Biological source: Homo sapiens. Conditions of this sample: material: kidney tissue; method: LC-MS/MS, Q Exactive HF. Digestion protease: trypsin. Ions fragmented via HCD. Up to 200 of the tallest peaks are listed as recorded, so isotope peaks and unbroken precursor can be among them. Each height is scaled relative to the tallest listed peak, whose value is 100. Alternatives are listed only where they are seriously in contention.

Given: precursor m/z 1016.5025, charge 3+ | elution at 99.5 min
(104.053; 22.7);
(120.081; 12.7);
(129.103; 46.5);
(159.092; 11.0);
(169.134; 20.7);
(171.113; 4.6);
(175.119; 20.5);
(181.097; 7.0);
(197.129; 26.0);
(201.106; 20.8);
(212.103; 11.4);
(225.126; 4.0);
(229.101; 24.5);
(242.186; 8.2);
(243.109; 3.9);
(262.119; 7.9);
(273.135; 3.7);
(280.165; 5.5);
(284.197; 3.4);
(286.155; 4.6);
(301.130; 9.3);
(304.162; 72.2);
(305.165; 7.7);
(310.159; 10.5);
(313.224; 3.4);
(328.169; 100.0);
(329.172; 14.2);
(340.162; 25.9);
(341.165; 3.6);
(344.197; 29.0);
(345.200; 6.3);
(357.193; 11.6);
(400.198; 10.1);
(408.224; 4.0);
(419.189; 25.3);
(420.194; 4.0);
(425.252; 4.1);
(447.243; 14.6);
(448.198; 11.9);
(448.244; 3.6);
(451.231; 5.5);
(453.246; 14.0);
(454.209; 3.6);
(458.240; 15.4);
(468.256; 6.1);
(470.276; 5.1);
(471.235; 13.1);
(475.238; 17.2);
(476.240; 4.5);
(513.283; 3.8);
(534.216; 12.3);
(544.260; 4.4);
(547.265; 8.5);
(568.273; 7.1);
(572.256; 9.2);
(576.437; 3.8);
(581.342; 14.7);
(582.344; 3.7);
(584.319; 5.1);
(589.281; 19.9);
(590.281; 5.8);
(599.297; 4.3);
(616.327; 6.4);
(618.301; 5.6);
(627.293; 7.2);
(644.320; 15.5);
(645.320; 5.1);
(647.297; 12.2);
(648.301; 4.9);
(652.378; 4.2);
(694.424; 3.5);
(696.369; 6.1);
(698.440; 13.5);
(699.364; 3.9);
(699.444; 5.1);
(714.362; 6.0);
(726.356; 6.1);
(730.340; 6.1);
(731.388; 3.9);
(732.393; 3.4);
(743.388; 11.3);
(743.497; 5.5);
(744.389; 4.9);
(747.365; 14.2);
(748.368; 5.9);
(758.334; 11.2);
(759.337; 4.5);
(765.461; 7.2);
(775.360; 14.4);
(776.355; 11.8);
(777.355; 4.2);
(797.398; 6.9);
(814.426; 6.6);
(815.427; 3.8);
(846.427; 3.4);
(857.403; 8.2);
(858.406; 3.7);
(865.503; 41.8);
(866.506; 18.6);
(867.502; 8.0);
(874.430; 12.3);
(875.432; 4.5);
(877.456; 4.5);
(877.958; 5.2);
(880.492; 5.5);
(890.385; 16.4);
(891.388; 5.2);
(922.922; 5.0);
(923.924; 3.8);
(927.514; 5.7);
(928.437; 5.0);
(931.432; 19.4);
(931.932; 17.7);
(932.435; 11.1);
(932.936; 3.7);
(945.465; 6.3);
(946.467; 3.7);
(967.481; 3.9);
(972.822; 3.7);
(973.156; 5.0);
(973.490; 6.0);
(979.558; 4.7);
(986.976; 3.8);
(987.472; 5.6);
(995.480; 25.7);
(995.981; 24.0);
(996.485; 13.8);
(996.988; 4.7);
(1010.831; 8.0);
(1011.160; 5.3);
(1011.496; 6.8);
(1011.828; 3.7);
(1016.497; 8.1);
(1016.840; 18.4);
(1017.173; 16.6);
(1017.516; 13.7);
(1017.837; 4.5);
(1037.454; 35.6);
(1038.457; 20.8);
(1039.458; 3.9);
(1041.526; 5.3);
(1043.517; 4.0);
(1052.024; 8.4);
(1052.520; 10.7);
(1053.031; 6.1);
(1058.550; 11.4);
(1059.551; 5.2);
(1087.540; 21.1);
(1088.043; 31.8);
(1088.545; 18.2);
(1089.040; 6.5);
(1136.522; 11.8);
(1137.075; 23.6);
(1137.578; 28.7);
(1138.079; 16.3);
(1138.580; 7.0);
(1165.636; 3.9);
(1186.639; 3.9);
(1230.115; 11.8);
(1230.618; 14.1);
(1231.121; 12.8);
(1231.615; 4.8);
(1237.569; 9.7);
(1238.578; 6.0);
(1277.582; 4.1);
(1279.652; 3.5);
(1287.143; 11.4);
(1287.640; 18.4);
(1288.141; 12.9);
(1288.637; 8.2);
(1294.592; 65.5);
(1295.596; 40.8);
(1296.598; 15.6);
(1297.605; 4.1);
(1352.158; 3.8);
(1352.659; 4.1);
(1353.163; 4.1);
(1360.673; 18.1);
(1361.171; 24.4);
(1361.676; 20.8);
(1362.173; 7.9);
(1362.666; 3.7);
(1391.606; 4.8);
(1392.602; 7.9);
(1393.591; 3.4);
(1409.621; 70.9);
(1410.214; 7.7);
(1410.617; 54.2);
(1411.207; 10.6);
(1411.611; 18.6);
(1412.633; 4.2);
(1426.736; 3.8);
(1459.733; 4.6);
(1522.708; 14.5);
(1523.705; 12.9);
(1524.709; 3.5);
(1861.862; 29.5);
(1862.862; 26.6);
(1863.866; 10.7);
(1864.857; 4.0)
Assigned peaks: 104.053 -> immonium M, 120.081 -> immonium F, 159.092 -> immonium W, 169.134 -> internal-PV-CO, 171.113 -> internal-VA, 175.119 -> y1, 197.129 -> internal-PV, 201.106 -> a2, 212.103 -> internal-PN, 229.101 -> b2, 242.186 -> internal-LK, 243.109 -> internal-NQ, 262.119 -> internal-FN, 273.135 -> internal-NW-CO, 284.197 -> internal-VAL, 286.155 -> y2-H2O, 301.130 -> internal-NW, 304.162 -> y2, 305.165 -> y2 M+1, 310.159 -> b3-H2O, 313.224 -> internal-ALK, 328.169 -> b3, 329.172 -> b3 M+1, 340.162 -> internal-PNQ, 341.165 -> internal-PNQ M+1, 344.197 -> internal-PVF, 345.200 -> internal-PVF M+1, 357.193 -> internal-WVA, 400.198 -> internal-NWV, 419.189 -> y3, 420.194 -> y3 M+1, 447.243 -> a4, 448.198 -> internal-FNW, 448.244 -> a4 M+1, 453.246 -> internal-PNQI, 458.240 -> internal-PVFN, 468.256 -> internal-KPNQ, 470.276 -> internal-WVAL, 471.235 -> internal-NWVA, 475.238 -> b4, 476.240 -> b4 M+1, 534.216 -> y4, 547.265 -> internal-VFNW, 568.273 -> internal-PNQIN[Deamidated], 572.256 -> b5-NH3, 589.281 -> b5, 590.281 -> b5 M+1, 644.320 -> internal-PVFNW, 645.320 -> internal-PVFNW M+1, 647.297 -> y5, 648.301 -> y5 M+1, 743.388 -> internal-PVFNWV, 744.389 -> internal-PVFNWV M+1, 747.365 -> a6, 748.368 -> a6 M+1, 758.334 -> b6-NH3, 759.337 -> b6-NH3 M+1, 775.360 -> b6, 857.403 -> b7-NH3, 858.406 -> b7-NH3 M+1, 874.430 -> b7, 875.432 -> b7 M+1, 877.456 -> b15^2, 877.958 -> b15^2 M+1, 890.385 -> y7, 891.388 -> y7 M+1, 922.922 -> y16-NH3^2, 928.437 -> b8-NH3, 931.432 -> y16^2, 931.932 -> y16^2 M+1, 932.435 -> y16^2 M+2, 932.936 -> y16^2 M+3, 945.465 -> b8, 946.467 -> b8 M+1, 972.822 -> y25^3, 973.156 -> y25^3 M+1, 973.490 -> y25^3 M+2, 986.976 -> y17-NH3^2, 987.472 -> y17-NH3^2 M+1, 995.480 -> y17^2, 995.981 -> y17^2 M+1, 996.485 -> y17^2 M+2, 996.988 -> y17^2 M+3, 1010.831 -> parent-NH3^3, 1011.160 -> parent-NH3^3 M+1, 1011.496 -> parent-NH3^3 M+2, 1011.828 -> parent-NH3^3 M+3, 1016.497 -> parent^3, 1016.840 -> parent^3 M+1, 1017.173 -> parent^3 M+2, 1017.516 -> parent^3 M+3, 1037.454 -> y8, 1038.457 -> y8 M+1, 1039.458 -> y8 M+2, 1041.526 -> b9-NH3, 1043.517 -> y18-NH3^2, 1052.024 -> y18^2, 1052.520 -> y18^2 M+1, 1053.031 -> y18^2 M+2, 1058.550 -> b9, 1059.551 -> b9 M+1, 1087.540 -> y19^2, 1088.043 -> y19^2 M+1, 1088.545 -> y19^2 M+2, 1089.040 -> y19^2 M+3, 1136.522 -> y9, 1137.075 -> y20^2, 1137.578 -> y20^2 M+1, 1138.079 -> y20^2 M+2, 1138.580 -> y20^2 M+3, 1186.639 -> b10, 1230.115 -> y21^2, 1230.618 -> y21^2 M+1, 1231.121 -> y21^2 M+2, 1231.615 -> y21^2 M+3, 1237.569 -> y10, 1238.578 -> y10 M+1, 1287.143 -> y22^2, 1287.640 -> y22^2 M+1, 1288.141 -> y22^2 M+2, 1288.637 -> y22^2 M+3, 1294.592 -> y11, 1295.596 -> y11 M+1, 1296.598 -> y11 M+2, 1297.605 -> y11 M+3, 1352.158 -> y23-NH3^2, 1352.659 -> y23-NH3^2 M+1, 1353.163 -> y23-NH3^2 M+2, 1360.673 -> y23^2, 1361.171 -> y23^2 M+1, 1361.676 -> y23^2 M+2, 1362.173 -> y23^2 M+3, 1391.606 -> y12-H2O, 1392.602 -> y12-NH3, 1409.621 -> y12, 1410.214 -> y24^2, 1410.617 -> y12 M+1, 1411.611 -> y12 M+2, 1522.708 -> y13, 1523.705 -> y13 M+1, 1524.709 -> y13 M+2, 1861.862 -> y16, 1862.862 -> y16 M+1, 1863.866 -> y16 M+2, 1864.857 -> y16 M+3
Rank 1: MPVFNWVALKPNQIN[Deamidated]GTVFNEIDDER (0.99)
Modifications: deamidation on N15
Formula: C137H207N35O42S
Calculated monoisotopic mass: 3046.4859 Da
Precursor mass error: -0.1 ppm
Intensity explained: 84%
Taxon: Homo sapiens